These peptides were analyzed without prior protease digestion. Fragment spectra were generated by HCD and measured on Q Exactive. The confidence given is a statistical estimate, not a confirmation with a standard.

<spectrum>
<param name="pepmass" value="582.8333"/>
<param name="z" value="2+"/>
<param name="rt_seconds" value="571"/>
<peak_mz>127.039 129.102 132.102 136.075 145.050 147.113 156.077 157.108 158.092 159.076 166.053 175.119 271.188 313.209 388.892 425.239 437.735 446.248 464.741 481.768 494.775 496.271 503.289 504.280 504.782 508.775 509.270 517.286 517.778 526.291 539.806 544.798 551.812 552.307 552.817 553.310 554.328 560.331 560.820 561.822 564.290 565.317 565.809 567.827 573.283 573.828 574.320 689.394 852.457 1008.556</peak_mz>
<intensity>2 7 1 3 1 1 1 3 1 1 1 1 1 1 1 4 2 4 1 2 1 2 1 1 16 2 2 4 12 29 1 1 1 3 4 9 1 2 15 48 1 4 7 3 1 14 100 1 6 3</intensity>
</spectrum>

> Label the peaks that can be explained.
132.10	y1
689.39	y7
852.46	y8
1008.56	y9
504.78	y9++
313.21	b2
446.25	b7++
481.77	b8++
517.29	b9++
496.27	y9-NH3++
437.74	b7-NH3++
508.78	b9-NH3++
573.83	precursor-H2O++
574.32	precursor-NH3++
159.08	internal SA
136.08	Imm-Y

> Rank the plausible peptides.
1. RRYSATRAAL - 0.99

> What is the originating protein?
Nesprin-3 (SYNE3, Q6ZMZ3), residues 376 to 385.

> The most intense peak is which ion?
m/z 574.320 is labelled precursor-NH3++, which refers to the whole peptide after loss of ammonia.

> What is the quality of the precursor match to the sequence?
That is an error of -0.3 ppm, since the calculated m/z is 582.8334.